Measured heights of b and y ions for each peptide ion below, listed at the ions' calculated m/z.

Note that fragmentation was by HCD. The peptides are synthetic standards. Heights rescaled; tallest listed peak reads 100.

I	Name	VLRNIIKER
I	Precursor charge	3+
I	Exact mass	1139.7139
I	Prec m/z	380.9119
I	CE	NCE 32
Product m/z,relative abundance,assignment
175.119,100.0,y1
213.160,4.0,b2
304.162,22.0,y2
369.261,11.0,b3
432.257,97.0,y3
464.788,18.0,y7++
483.304,53.0,b4
521.330,69.0,y8++
545.341,30.0,y4
596.388,40.0,b5
658.425,4.0,y5
709.472,3.0,b6
772.468,8.0,y6
$$$$

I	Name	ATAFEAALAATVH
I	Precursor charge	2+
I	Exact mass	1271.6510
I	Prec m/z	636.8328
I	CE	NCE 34
Product m/z,relative abundance,assignment
156.077,100.0,y1
173.092,30.1,b2
244.129,22.9,b3
255.145,41.0,y2
356.193,41.0,y3
391.198,10.8,b4
427.230,39.8,y4
498.267,53.0,y5
520.240,7.2,b5
591.277,6.0,b6
611.351,33.7,y6
662.314,4.8,b7
682.388,41.0,y7
753.425,50.6,y8
775.398,2.4,b8
846.436,2.4,b9
882.468,33.7,y9
1029.536,16.9,y10
1100.573,8.4,y11
$$$$

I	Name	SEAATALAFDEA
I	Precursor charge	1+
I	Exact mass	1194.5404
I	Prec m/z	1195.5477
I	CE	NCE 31
Product m/z,relative abundance,assignment
217.082,19.3,b2
219.098,10.5,y2
288.119,73.7,b3
359.156,50.9,b4
460.204,38.6,b5
481.193,14.0,y4
531.241,100.0,b6
644.325,57.9,b7
665.314,8.8,y6
715.362,35.1,b8
$$$$

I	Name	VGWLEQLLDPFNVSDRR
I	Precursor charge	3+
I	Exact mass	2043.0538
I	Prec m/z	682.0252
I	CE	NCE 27
Product m/z,relative abundance,assignment
157.097,6.0,b2
166.114,6.0,y2++
175.119,6.0,y1
331.220,12.0,y2
343.176,39.0,b3
456.261,8.0,b4
495.759,95.0,y8++
533.279,1.0,y4
553.273,12.0,y9++
585.303,6.0,b5
609.815,29.0,y10++
666.357,30.0,y11++
713.362,3.0,b6
730.386,46.0,y12++
794.908,100.0,y13++
826.446,4.0,b7
851.450,66.0,y14++
944.489,12.0,y15++
973.000,28.0,y16++
990.512,13.0,y8
$$$$

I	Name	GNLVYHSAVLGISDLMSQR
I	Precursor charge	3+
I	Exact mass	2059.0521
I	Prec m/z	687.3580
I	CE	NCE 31
Product m/z,relative abundance,assignment
172.072,10.0,b2
175.119,20.0,y1
261.129,1.0,y4++
285.156,7.0,b3
303.178,4.0,y2
317.671,1.0,y5++
384.224,2.0,b4
390.210,32.0,y3
471.246,2.0,b9++
521.250,49.0,y4
527.788,3.0,b10++
547.287,3.0,b5
556.298,12.0,b11++
634.334,38.0,y5
684.346,7.0,b6
749.361,37.0,y6
770.412,5.0,b15++
771.378,8.0,b7
836.393,100.0,y7
842.416,20.0,b8
941.484,35.0,b9
949.477,10.0,y8
1006.499,39.0,y9
1054.568,15.0,b10
1111.589,39.0,b11
1119.583,8.0,y10
1224.674,5.0,b12
1426.733,3.0,b14
$$$$

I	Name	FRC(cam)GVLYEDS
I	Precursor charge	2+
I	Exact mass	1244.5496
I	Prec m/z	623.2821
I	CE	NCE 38
Product m/z,relative abundance,assignment
106.050,51.0,y1
221.077,50.0,y2
304.177,14.0,b2
310.652,2.0,b5++
350.119,4.0,y3
367.194,3.0,b6++
464.207,5.0,b3
521.229,16.0,b4
620.297,64.0,b5
733.381,100.0,b6
896.445,32.0,b7
1025.487,18.0,b8
1140.514,5.0,b9
$$$$

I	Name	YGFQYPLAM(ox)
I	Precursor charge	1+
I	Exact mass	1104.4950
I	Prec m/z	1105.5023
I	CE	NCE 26
Product m/z,relative abundance,assignment
237.090,7.0,y2
447.227,100.0,y4
496.219,7.0,b4
610.291,19.0,y5
659.282,11.0,b5
738.349,2.0,y6
756.335,3.0,b6
869.419,6.0,b7
940.456,12.0,b8
$$$$

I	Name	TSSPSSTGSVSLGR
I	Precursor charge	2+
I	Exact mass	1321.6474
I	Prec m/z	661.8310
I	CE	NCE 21
Product m/z,relative abundance,assignment
189.087,3.0,b2
232.140,3.0,y2
276.119,4.0,b3
345.224,1.0,y3
432.257,6.0,y4
460.204,3.0,b5
524.275,100.0,y11++
531.325,2.0,y5
547.236,3.0,b6
567.791,63.0,y12++
611.307,3.0,y13++
618.357,2.0,y6
648.284,4.0,b7
675.378,12.0,y7
776.426,9.0,y8
863.458,6.0,y9
891.405,2.0,b10
950.490,3.0,y10
1047.543,16.0,y11
1134.575,4.0,y12
$$$$

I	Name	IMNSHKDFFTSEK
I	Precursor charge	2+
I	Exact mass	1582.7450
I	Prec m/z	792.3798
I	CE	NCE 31
Product m/z,relative abundance,assignment
147.113,38.0,y1
245.132,30.0,b2
276.155,13.0,y2
359.175,13.0,b3
363.187,34.0,y3
446.207,13.0,b4
464.235,35.0,y4
569.780,23.0,y9++
583.266,19.0,b5
611.304,18.0,y5
613.296,18.0,y10++
670.318,100.0,y11++
711.361,18.0,b6
719.327,10.0,b12++
735.838,78.0,y12++
758.372,23.0,y6
826.388,15.0,b7
873.399,35.0,y7
973.456,15.0,b8
1001.494,50.0,y8
1120.524,12.0,b9
1138.553,36.0,y9
1225.585,18.0,y10
1308.604,10.0,b11
1339.628,38.0,y11
1437.647,11.0,b12
$$$$

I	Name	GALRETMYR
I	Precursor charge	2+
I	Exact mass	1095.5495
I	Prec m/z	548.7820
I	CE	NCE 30
Product m/z,relative abundance,assignment
129.066,12.0,b2
175.119,100.0,y1
242.150,9.0,b3
338.182,17.0,y2
398.251,19.0,b4
428.211,8.0,y6++
469.223,15.0,y3
484.753,10.0,y7++
520.271,7.0,y8++
570.270,46.0,y4
628.341,16.0,b6
699.313,66.0,y5
759.382,67.0,b7
922.445,60.0,b8
$$$$